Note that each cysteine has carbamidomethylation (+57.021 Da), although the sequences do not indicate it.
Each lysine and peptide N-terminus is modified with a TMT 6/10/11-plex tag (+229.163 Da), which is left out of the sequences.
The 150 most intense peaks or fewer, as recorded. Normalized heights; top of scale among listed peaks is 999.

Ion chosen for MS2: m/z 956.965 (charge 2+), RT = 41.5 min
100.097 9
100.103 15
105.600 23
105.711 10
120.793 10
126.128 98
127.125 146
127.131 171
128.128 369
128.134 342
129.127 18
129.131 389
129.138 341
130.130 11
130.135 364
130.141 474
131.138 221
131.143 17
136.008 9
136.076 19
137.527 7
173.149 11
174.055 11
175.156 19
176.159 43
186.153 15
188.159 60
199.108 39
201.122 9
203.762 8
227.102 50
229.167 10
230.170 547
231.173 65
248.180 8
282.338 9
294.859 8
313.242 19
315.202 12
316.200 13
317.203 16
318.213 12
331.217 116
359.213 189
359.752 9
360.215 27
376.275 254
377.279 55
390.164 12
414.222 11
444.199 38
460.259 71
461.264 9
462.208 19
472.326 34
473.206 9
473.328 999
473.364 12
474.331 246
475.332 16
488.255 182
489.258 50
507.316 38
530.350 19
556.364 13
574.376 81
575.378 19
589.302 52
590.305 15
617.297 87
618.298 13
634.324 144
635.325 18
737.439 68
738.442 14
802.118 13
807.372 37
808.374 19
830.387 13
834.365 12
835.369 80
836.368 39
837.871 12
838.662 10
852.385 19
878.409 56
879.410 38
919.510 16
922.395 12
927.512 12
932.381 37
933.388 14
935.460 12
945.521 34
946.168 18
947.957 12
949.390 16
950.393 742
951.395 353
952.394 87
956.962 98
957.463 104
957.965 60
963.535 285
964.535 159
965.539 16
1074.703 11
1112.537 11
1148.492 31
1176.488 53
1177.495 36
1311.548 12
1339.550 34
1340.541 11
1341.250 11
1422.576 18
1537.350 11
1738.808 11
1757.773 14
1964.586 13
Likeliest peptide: EEEW[Dioxidation]DPEYTPK, 0.90
Modifications: dioxidation on W4; Theoretical neutral mass: 1911.9144 Da; Bonds covered: 9 of 10; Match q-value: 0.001; Observed mass: 1911.915 Da; Stretches of unproven order: P6-E7
Marked peaks: y1 = 376.275; y2 = 473.328; y3 = 574.376; y4 = 737.439; y6 = 963.535; b1 = 359.213; b2 = 488.255; b3 = 617.297; b4 = 835.369; b5 = 950.393; b7 = 1176.488; b8 = 1339.550; y3-18 = 556.364; y6-18 = 945.521; b5-18 = 932.381; b9-18 = 1422.576; a1 = 331.217; a2 = 460.259; a3 = 589.302; a4 = 807.372; a5 = 922.395; a7 = 1148.492; prec-18^2+ = 947.957; prec^2+ = 956.962; internal TP = 199.108; internal PE = 227.102; internal PEY = 390.164; imm(Y) = 136.076; whole tag = 230.170; tag reporter = 126.128; tag reporter = 127.125; tag reporter = 127.131; tag reporter = 128.128; tag reporter = 128.134; tag reporter = 129.127; tag reporter = 129.131; tag reporter = 129.138; tag reporter = 130.130; tag reporter = 130.135; tag reporter = 130.141; tag reporter = 131.138; tag reporter = 131.143; whole tag iso1 = 231.173; b1 iso1 = 360.215; y1 iso1 = 377.279; a2 iso1 = 461.264; y2 iso1 = 474.331; y2 iso2 = 475.332; b2 iso1 = 489.258; y3 iso1 = 575.378; a3 iso1 = 590.305; b3 iso1 = 618.298; y4 iso1 = 738.442; a4 iso1 = 808.374; b4 iso1 = 836.368; b5-18 iso1 = 933.388; b5 iso1 = 951.395; b5 iso2 = 952.394; prec^2+ iso1 = 957.463; prec^2+ iso2 = 957.965; y6 iso1 = 964.535; y6 iso2 = 965.539; b7 iso1 = 1177.495

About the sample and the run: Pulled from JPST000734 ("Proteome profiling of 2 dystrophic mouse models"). The sample under study is from Mus musculus. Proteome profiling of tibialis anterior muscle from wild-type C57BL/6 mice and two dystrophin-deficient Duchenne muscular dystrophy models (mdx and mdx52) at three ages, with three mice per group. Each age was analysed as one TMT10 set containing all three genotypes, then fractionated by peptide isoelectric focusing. The digest was prepared with trypsin. Note that the data were acquired on Q Exactive with HCD fragmentation.